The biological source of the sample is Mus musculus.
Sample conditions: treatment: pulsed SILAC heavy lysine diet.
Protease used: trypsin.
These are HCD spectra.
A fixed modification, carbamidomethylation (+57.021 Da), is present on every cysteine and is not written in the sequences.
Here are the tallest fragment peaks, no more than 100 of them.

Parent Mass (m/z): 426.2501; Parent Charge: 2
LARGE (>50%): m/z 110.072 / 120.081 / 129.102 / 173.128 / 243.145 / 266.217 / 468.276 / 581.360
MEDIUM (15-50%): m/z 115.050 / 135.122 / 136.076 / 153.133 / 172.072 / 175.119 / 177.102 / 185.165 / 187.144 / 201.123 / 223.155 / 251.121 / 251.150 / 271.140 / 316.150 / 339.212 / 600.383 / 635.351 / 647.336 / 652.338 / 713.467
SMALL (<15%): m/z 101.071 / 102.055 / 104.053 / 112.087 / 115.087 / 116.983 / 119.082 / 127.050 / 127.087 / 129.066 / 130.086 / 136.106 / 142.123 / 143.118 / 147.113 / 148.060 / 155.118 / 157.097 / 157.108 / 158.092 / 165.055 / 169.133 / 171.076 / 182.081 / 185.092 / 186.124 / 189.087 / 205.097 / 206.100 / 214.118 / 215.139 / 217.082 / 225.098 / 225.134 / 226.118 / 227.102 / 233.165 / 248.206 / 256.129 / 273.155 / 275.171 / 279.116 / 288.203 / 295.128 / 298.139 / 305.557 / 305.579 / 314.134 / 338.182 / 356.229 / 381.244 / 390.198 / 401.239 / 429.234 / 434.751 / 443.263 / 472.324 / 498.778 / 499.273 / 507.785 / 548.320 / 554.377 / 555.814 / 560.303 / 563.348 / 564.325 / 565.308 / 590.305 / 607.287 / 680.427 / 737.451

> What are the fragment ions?
153.133 -> y1, 266.217 -> y2, 381.244 -> y3, 468.276 -> y4, 581.360 -> y5, 680.427 -> y6, 737.451 -> y7, 115.050 -> b2, 172.072 -> b3, 271.140 -> b4, 135.122 -> y1-H2O, 136.106 -> y1-NH3, 248.206 -> y2-H2O, 563.348 -> y5-H2O, 243.145 -> a4, 214.118 -> GGV internal, 298.139 -> ISD-H2O internal, 316.150 -> ISD internal, 429.234 -> ISDL internal

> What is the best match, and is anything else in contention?
#1 GGGVISDLK[Label:13C(6)] [99%]

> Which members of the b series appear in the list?
b2, b3 and b4.

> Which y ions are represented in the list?
y1, y2, y3, y4, y5, y6 and y7.

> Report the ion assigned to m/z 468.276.
The peak at m/z 468.276 is the ion y4, which here means the last 4 residues (SDLK), charge 1+.